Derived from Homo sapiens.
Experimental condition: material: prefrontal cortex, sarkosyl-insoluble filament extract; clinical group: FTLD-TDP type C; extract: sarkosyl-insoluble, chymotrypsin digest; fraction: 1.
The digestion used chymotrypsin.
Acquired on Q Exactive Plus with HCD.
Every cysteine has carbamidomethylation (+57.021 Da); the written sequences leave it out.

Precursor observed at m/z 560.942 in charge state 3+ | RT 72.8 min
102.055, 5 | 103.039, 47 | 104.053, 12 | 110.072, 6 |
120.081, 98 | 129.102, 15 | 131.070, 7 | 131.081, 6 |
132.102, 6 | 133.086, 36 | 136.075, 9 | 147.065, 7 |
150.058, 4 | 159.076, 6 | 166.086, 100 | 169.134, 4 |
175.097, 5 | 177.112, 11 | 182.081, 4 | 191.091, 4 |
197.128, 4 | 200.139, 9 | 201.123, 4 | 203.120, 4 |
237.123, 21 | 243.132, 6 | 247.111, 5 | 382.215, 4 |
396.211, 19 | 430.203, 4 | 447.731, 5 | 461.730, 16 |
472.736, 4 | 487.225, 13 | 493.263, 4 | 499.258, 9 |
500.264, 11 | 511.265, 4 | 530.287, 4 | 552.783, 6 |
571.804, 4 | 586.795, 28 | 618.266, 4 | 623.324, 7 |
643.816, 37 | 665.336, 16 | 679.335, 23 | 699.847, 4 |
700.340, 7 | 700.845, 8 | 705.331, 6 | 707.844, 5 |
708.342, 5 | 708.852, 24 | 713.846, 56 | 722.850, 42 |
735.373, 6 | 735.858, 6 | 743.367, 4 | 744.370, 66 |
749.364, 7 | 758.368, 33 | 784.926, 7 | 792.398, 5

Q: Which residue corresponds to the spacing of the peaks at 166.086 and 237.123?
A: Measured gap 71.037 versus residue mass 71.037: a match to alanine (A).

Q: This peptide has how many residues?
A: Number of residues: 16.

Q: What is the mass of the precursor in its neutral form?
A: Result 1679.804 Da; calc: (m/z − 1.00728) × 3.

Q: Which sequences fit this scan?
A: {"RSGEGMGIRLDNASAF": "very high"}

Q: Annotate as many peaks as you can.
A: imm. E 102.055; imm. M 104.053; imm. F 120.081; internal-AS-CO 131.081; internal-AS 159.076; y1 166.086; y2 237.123; b4 430.203; b9++ 472.736; b5 487.225; internal-RLDN 499.258; b11++ 586.795; b6 618.266; b12++ 643.816; b13++ 679.335; b14-H2O++ 713.846; b14++ 722.850; b15-H2O++ 749.364; b15++ 758.368

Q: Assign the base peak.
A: The peak at m/z 166.086 is y1: the last residue (F), charge 1+.

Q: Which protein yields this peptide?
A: Pyruvate carboxylase, mitochondrial (PC, P11498), residues 398 to 413.